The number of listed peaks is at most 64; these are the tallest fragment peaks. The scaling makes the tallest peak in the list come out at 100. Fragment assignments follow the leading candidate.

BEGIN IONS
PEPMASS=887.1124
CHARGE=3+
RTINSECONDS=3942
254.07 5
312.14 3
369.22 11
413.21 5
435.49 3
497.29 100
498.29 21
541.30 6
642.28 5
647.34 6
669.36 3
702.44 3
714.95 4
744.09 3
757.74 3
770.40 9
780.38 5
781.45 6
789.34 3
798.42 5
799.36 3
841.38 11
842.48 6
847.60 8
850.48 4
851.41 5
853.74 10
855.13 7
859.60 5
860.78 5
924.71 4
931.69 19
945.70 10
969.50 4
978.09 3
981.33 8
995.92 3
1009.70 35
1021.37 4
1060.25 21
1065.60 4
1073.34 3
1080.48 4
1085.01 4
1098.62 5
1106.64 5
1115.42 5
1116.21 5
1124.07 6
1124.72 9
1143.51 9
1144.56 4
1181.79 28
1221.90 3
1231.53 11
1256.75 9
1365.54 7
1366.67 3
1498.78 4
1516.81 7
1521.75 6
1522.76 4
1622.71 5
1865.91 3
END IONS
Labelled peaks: y4 at 497.29 | y6 +GD at 669.36 | y7 +T at 770.40 | y8 +A at 841.38 | y9 +Q at 969.50 | y10 +C[+71.0371] at 1143.51 | y16++ at 859.60 | y18++ +SG at 931.69 | y20++ +GV at 1009.70 | y21++ +T at 1060.25 | y22++ +Q at 1124.07 | y23++ +D at 1181.79 | y24++ +V at 1231.53 | y25+++ +P at 853.74 | b4 at 413.21 | b5 +Q at 541.30 | b6 +T at 642.28 | b8 +GV at 798.42 | b12 at 1098.62 | b16 at 1516.81 | b19++ +C[+71.0371]QA at 945.70 | b20++ +T at 995.92 | y16-H2O++ at 850.48 | y25-H2O+++ at 847.60 | b8-H2O at 780.38 | b12-H2O at 1080.48 | b16-H2O at 1498.78 | y19++ or b11-H2O at 981.33 | y11 or b14 at 1256.75 | y4 iso1 at 498.29 | b8 iso1 at 799.36 | y8 iso1 at 842.48 | y10 iso1 at 1144.56
Putative peptide: TPVDQTGVSGGVASFIC[+71.0371]QATGDPRPK
How sure: highly likely
Modifications: propionamide on C17
Formula: C113H183N33O39S
Calculated mass: 2658.3072 Da
Precursor error: +3.1 ppm
Cleavages seen: 15 of 25
Measured neutral mass: 2658.315 Da
Stretches of unproven order: G7-V8, S9-G10, G11-V12, A13-I16, G21-D22, P23-K26

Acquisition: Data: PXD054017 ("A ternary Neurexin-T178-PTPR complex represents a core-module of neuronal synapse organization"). The study covers Mus musculus and Rattus norvegicus. Recorded for this sample: material: brain membrane fraction; treatment: affinity purification with anti-NRX1-3; method: Orbitrap Elite, CID top10. Digestion: trypsin. The technique used to fragment the peptides was CID. The fragment scans are low resolution (about ±0.5 m/z).